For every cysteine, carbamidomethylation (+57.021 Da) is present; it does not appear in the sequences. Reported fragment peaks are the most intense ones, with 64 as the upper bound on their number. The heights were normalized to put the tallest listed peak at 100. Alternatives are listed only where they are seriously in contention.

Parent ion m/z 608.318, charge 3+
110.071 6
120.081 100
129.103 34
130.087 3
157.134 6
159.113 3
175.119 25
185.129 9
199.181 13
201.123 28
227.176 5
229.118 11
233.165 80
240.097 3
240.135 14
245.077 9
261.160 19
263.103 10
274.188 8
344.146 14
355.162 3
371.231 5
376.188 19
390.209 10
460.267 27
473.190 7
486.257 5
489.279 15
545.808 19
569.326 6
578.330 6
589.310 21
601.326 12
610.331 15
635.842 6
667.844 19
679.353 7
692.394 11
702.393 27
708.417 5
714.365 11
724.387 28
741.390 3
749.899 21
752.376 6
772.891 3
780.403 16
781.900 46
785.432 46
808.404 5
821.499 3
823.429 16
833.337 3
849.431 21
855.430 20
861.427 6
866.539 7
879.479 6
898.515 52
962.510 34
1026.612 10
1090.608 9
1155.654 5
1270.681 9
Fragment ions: 175.119 y1, 274.188 y2, 460.267 y3, 589.310 y4, 702.393 y5, 849.431 y6, 962.510 y7, 1090.608 y8, 545.808 y8 2+, 610.331 y9 2+, 667.844 y10 2+, 724.387 y11 2+, 781.900 y12 2+, 855.430 y13 2+, 261.160 b2, 376.188 b3, 785.432 y6-CH4SO, 898.515 y7-CH4SO, 1026.612 y8-CH4SO, 1155.654 y9-CH4SO, 578.330 y9-CH4SO 2+, 601.326 y9-H2O 2+, 1270.681 y10-CH4SO, 635.842 y10-CH4SO 2+, 749.899 y12-CH4SO 2+, 772.891 y12-H2O 2+, 823.429 y13-CH4SO 2+, 233.165 a2, 201.123 internal DL-CO, 229.118 internal DL, 245.077 internal DE, 263.103 internal FD, 344.146 internal DLD, 371.231 internal EKL, 473.190 internal DLDE, 486.257 internal LDEK, 120.081 Imm-F
Suggested sequence: LFDLDEKLM(+15.99)LEWVR
Estimated probability: 0.99
PTMs: oxidation on M9
Calculated mass: 1821.9335 Da
Share of listed intensity explained: 79%
Cleavages seen: 13 of 13

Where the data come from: The sample comes from Homo sapiens. The protease here was trypsin. The data were collected using HCD fragmentation.